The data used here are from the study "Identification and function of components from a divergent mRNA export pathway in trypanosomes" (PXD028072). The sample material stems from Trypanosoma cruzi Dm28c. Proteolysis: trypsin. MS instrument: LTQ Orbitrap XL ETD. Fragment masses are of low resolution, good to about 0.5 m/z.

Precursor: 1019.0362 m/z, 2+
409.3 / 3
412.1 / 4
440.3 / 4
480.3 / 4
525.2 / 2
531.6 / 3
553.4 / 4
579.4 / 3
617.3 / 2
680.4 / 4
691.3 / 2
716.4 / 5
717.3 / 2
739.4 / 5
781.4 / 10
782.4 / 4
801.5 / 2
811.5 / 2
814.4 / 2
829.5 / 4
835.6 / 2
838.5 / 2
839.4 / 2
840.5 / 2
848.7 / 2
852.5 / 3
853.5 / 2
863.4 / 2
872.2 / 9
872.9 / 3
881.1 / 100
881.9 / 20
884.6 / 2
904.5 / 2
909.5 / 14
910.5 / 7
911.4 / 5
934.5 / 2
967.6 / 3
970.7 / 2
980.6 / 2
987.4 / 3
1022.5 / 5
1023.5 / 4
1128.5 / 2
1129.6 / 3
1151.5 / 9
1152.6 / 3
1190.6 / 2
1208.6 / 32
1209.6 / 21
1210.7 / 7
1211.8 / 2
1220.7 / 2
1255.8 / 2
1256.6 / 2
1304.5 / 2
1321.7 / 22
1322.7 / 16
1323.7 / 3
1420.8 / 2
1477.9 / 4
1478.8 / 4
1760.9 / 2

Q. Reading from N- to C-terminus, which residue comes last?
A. R, that is, arginine.

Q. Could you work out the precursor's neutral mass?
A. 2036.058 Da; that is (m/z − 1.00728) times 2.

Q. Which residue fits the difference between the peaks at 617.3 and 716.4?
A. Spacing 99.1 -> valine (V), residue mass 99.1.

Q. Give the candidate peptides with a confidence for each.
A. {"YIPDAGVLGEIQTTVAYAR": "99%"}

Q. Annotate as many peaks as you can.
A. 409.3: y3 | 480.3: y4 | 579.4: y5 | 680.4: y6 | 781.4: y7 | 909.5: y8 | 1022.5: y9 | 1151.5: y10 | 1208.6: y11 | 1321.7: y12 | 1420.8: y13 | 1477.9: y14 | 739.4: y14^2 | 881.1: y17^2 | 617.3: b6 | 716.4: b7 | 829.5: b8 | 1128.5: b11 | 872.2: y17-H2O^2 | 801.5: a8 | 987.4: a10 | 717.3: b7 M+1 | 782.4: y7 M+1 | 910.5: y8 M+1 | 1152.6: y10 M+1 | 1209.6: y11 M+1 | 1322.7: y12 M+1 | 1478.8: y14 M+1

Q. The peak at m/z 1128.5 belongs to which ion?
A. m/z 1128.5, ion b11, the first 11 residues (YIPDAGVLGEI), charge 1+.

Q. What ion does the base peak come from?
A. The peak at m/z 881.1 is the ion y17^2, which here means the last 17 residues (PDAGVLGEIQTTVAYAR), charge 2+.

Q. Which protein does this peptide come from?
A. Putative retrotransposon hot spot (RHS) protein (C4B63_7g444, A0A2V2VV79), residues 395 to 413 (not unique: other genes encoding it, 3).

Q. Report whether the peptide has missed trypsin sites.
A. It has none.